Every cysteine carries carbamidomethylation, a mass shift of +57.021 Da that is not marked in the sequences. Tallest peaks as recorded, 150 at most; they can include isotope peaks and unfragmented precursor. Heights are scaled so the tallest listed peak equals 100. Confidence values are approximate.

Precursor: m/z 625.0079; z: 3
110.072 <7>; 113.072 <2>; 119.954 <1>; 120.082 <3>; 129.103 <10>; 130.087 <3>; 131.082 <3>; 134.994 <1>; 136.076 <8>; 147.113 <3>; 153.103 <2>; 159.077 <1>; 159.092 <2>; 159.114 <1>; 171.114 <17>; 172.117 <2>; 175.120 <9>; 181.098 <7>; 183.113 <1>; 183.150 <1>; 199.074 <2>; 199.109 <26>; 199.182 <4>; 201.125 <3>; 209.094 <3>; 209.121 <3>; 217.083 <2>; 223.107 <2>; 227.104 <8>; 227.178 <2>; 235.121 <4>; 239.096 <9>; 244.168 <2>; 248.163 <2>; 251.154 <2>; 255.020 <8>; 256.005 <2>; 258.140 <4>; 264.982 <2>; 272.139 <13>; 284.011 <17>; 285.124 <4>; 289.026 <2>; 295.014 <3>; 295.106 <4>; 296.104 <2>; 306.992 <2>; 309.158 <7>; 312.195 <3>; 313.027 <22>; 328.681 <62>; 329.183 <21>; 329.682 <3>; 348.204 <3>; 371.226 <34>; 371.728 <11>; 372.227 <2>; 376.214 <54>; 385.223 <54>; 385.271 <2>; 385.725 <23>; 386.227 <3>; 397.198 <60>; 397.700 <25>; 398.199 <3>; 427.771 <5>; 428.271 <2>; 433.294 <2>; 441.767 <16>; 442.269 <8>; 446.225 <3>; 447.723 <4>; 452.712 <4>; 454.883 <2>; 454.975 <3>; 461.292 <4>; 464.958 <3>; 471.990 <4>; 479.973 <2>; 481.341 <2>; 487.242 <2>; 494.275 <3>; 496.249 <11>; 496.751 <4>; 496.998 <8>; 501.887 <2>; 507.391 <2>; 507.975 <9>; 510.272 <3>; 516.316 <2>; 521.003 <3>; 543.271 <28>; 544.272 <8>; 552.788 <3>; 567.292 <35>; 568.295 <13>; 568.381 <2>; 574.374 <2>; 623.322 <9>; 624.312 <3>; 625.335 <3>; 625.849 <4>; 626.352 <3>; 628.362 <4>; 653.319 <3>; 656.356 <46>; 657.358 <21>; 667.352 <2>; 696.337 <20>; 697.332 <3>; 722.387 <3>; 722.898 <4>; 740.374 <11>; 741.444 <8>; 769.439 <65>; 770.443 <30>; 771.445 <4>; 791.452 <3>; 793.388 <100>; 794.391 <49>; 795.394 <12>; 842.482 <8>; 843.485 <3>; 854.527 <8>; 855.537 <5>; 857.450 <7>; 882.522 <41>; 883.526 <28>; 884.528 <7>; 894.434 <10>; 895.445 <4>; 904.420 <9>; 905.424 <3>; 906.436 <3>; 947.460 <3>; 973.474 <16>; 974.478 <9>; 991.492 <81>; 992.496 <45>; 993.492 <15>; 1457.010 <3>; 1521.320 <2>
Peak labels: 110.072 imm. H, 120.082 imm. F, 171.114 internal-PT-CO, 172.117 internal-PT-CO iso1, 175.120 y1, 181.098 internal-PT-H2O, 199.109 internal-PT, 199.182 internal-LI-CO, 209.094 internal-PE-H2O, 227.104 internal-PE, 227.178 internal-LI, 235.121 internal-PH, 251.154 internal-HL, 272.139 b5 2+, 309.158 b3, 312.195 internal-IPT, 328.681 b6 2+, 329.183 b6 2+ iso1, 329.682 b6 2+ iso2, 348.204 internal-PHL, 376.214 b7-H2O 2+, 385.223 b7 2+, 385.725 b7 2+ iso1, 386.227 b7 2+ iso2, 397.198 y7 2+, 397.700 y7 2+ iso1, 398.199 y7 2+ iso2, 441.767 b8 2+, 442.269 b8 2+ iso1, 447.723 y8 2+, 461.292 internal-PHLI, 487.242 y9-H2O 2+, 496.249 y9 2+, 496.751 y9 2+ iso1, 510.272 y4, 543.271 b5, 544.272 b5 iso1, 552.788 y10 2+, 567.292 y5, 568.295 y5 iso1, 574.374 internal-PHLII, 628.362 a6, 656.356 b6, 657.358 b6 iso1, 696.337 y6, 741.444 a7, 769.439 b7, 770.443 b7 iso1, 771.445 b7 iso2, 793.388 y7, 794.391 y7 iso1, 795.394 y7 iso2, 854.527 a8, 855.537 a8 iso1, 882.522 b8, 883.526 b8 iso1, 884.528 b8 iso2, 894.434 y8, 895.445 y8 iso1, 973.474 y9-H2O, 974.478 y9-H2O iso1, 991.492 y9, 992.496 y9 iso1, 993.492 y9 iso2
Match: PPNPHLIIPTPEGFSTR 0.99
Molecular formula: C86H133N23O24
Theoretical neutral mass: 1871.9894 Da
Explained intensity: 78%
Protein's organism: Homo sapiens
Order taken from the database: P1-N3, P4-H5, F14-T16

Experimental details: Taxon: Homo sapiens. Dissociation method: HCD.